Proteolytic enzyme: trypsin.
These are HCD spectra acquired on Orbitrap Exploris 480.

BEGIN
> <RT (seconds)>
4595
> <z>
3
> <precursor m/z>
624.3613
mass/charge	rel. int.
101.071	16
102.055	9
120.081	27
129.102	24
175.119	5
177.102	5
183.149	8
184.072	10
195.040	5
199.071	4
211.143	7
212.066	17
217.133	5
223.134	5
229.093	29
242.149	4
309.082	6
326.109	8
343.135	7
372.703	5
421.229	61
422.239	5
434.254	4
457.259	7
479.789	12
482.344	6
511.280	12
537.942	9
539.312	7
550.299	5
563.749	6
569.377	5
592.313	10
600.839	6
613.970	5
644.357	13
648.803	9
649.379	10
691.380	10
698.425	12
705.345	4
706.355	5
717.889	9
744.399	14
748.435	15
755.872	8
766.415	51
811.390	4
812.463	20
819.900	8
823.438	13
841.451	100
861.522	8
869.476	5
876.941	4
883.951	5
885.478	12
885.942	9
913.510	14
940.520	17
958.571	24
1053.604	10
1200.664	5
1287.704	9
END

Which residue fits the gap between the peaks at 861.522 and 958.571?
The two peaks differ by 97.049; this matches proline (P), residue mass 97.053.

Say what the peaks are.
| m/z | ion |
|---|---|
| 422.239 | y3 +FQK |
| 550.299 | y4 +Q |
| 748.435 | y6 +VV |
| 861.522 | y7 +L |
| 958.571 | y8 +P |
| 479.789 | y8^2 |
| 482.344 | b4 |
| 569.377 | b5 +S |
| 698.425 | b6 +E |
| 812.463 | b7 +N |
| 913.510 | b8 +T |
| 457.259 | b8^2 |
| 129.102 | y1-H2O |
| 101.071 | imm(Q) |
| 102.055 | imm(E) |
| 120.081 | imm(F) |

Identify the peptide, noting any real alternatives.
RLVLSENTPLVVQFQK
Certainty: 99%
Apparently also in the isolation window: NNNPFSFLVPPKESQR (3+), giving y1 175.119, b2 229.093, b3 343.135, y6 744.399, y7 841.451, y8 940.520, y9 1053.604, y11 1287.704